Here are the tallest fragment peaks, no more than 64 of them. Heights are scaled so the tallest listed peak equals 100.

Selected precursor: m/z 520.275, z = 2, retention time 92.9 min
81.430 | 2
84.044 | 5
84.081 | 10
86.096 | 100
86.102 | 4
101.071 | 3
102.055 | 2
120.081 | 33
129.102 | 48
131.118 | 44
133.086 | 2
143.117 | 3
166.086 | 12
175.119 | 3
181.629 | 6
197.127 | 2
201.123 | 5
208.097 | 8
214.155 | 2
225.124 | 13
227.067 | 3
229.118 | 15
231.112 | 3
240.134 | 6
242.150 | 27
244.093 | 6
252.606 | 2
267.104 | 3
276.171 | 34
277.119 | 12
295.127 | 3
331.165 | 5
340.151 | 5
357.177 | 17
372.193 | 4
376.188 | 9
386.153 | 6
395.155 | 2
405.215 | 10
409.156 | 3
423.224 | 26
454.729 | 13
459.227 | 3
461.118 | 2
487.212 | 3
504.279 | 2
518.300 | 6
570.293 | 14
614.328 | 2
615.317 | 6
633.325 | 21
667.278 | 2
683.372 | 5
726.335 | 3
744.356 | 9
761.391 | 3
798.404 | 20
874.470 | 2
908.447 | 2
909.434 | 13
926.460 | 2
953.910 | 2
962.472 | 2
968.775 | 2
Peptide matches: {"LQDLFKEF": "99%"}
PTMs: none
Formula: C50H74N10O14
Bonds covered: 7 of 7
Peptide ends: one end was not made by the enzyme
Order taken from the database: none
Peaks accounted for:
* 84.04 = imm E-H2O
* 84.08 = imm K-NH3
* 86.10 = imm L/I
* 101.07 = imm Q
* 102.06 = imm E
* 120.08 = imm F
* 166.09 = y1+
* 201.12 = int DL-CO
* 214.16 = a2+
* 225.12 = b2-NH3+
* 229.12 = int DL
* 242.15 = b2+
* 244.09 = int QD
* 276.17 = int FK
* 277.12 = y2-H2O+
* 295.13 = y2+
* 340.15 = b3-NH3+
* 357.18 = b3+
* 376.19 = int DLF
* 405.22 = y3-H2O+
* 423.22 = y3+
* 454.73 = y7-H2O++
* 504.28 = int DLFK
* 518.30 = int LFKE
* 570.29 = y4+
* 683.37 = y5+
* 798.40 = y6+
* 874.47 = b7+
* 908.45 = y7-H2O+
* 909.43 = y7-NH3+
* 926.46 = y7+

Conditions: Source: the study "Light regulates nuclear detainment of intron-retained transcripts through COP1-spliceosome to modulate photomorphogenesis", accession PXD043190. The sample was obtained from Arabidopsis thaliana. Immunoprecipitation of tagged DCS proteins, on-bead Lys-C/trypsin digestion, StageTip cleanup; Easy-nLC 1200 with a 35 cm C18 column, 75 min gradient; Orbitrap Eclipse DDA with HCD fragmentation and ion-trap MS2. The sample: genotype: DCS1 overexpression (YFP tag); treatment: immunoprecipitation bait DCS1 (YFP tag). The proteins were cleaved with trypsin. Dissociation method: HCD.